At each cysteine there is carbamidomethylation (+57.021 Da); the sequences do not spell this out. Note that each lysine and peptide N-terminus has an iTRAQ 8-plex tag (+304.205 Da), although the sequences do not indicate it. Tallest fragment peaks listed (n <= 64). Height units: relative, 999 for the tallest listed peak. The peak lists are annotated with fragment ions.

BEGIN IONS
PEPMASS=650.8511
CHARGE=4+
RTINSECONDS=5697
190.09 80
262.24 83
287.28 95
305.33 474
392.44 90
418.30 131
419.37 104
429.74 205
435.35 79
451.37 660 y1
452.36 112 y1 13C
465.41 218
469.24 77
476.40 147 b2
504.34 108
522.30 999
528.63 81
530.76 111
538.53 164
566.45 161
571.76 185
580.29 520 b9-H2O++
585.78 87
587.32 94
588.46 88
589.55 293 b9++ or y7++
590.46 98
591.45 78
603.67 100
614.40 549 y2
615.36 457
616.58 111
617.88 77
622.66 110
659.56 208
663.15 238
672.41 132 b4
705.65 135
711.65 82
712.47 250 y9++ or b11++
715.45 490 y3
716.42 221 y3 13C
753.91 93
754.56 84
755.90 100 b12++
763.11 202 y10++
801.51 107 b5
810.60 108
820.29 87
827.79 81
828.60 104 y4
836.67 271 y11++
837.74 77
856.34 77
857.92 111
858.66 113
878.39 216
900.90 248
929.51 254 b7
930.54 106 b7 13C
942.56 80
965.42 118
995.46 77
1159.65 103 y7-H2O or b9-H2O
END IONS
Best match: NGPVEGAFTVFSDFLTYK
Confidence: 99%
Alternative assignments: none
Molecular formula: C108[13C]14H182N26[15N]2O34; Theoretical neutral mass: 2599.3784 Da; Precursor mass error: -1.2 ppm; Stretches of unproven order: N1-G2, P3-V4, G6-A7, T9-S12, D13-F14

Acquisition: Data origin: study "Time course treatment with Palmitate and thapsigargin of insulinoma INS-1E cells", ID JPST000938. The sample was obtained from Rattus rattus. The proteins were cleaved with trypsin. Recorded with CID fragmentation (instrument: LTQ Orbitrap Velos). Expect fragment mass errors of up to 0.5 m/z.